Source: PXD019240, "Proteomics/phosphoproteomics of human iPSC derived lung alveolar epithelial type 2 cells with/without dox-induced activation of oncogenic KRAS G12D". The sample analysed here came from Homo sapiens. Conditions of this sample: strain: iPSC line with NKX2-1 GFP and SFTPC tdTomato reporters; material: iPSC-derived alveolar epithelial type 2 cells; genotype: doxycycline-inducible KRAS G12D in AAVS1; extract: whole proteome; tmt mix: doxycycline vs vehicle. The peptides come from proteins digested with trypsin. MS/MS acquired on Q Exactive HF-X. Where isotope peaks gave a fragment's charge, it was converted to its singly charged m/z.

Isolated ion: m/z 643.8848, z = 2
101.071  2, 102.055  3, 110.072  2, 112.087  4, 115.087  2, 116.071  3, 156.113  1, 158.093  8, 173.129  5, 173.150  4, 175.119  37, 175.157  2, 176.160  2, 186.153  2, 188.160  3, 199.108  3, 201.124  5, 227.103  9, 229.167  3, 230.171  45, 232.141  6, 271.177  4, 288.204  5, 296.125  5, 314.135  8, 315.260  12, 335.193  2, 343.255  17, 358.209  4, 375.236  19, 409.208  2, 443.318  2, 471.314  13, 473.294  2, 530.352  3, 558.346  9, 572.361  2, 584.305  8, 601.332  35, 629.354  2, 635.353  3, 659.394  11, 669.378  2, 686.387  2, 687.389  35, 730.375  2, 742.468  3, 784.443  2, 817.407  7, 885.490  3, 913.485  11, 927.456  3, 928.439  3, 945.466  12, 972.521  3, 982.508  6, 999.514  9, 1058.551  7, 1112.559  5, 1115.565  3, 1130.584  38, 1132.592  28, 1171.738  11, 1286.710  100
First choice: DK(tmt)VVALAEGR, leaning, 65%
Observed mass: 1285.755 Da
Peak labels: 102.055 [imm E] | 112.087 [imm R-NH3] | 158.093 [y1-NH3+] | 175.119 [y1+] | 230.171 [tag ion] | 232.141 [y2+] | 358.209 [y7++] | 473.294 [b2+] | 572.361 [b3+] | 742.468 [b5+] | 1171.738 [y9+]